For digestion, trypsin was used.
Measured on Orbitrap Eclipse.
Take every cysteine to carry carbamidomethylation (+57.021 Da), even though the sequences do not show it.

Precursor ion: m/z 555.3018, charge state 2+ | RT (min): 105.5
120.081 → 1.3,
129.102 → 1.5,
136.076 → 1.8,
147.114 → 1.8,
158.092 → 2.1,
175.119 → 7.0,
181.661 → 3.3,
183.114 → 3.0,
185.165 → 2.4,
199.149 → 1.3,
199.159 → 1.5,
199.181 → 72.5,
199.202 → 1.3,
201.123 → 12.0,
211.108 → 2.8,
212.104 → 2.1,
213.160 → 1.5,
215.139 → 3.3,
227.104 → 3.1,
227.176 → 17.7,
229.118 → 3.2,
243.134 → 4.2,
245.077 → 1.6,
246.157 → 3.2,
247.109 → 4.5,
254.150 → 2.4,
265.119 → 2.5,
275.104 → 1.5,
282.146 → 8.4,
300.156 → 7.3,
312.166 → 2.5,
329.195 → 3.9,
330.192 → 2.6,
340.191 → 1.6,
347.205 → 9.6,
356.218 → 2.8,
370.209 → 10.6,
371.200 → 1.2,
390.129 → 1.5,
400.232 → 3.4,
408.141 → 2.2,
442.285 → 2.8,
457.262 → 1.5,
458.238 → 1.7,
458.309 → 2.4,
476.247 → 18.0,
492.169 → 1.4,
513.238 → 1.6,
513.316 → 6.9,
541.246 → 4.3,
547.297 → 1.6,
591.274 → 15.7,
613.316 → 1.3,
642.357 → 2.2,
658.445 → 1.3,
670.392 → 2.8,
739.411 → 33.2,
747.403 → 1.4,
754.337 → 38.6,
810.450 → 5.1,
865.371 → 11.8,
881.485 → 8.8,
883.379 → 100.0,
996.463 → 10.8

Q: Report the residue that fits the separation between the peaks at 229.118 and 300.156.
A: The spacing of 71.038 matches alanine (A), whose residue mass is 71.037.

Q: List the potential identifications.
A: EVAAPELAPGR
P(correct): 99%

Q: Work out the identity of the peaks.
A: 158.092 (y1-NH3); 175.119 (y1); 201.123 (a2); 211.108 (b2-H2O); 229.118 (b2); 282.146 (b3-H2O); 300.156 (b3); 312.166 (y3-NH3); 329.195 (y3); 370.209 (y7 2+); 400.232 (y4); 513.316 (y5); 642.357 (y6); 739.411 (y7); 810.450 (y8); 881.485 (y9)
Likely also present: LIEYDETAR [z=2] - 227.176 (b2); 246.157 (y2); 347.205 (y3); 356.218 (b3); 476.247 (y4); 591.274 (y5); 754.337 (y6); 883.379 (y7); 996.463 (y8)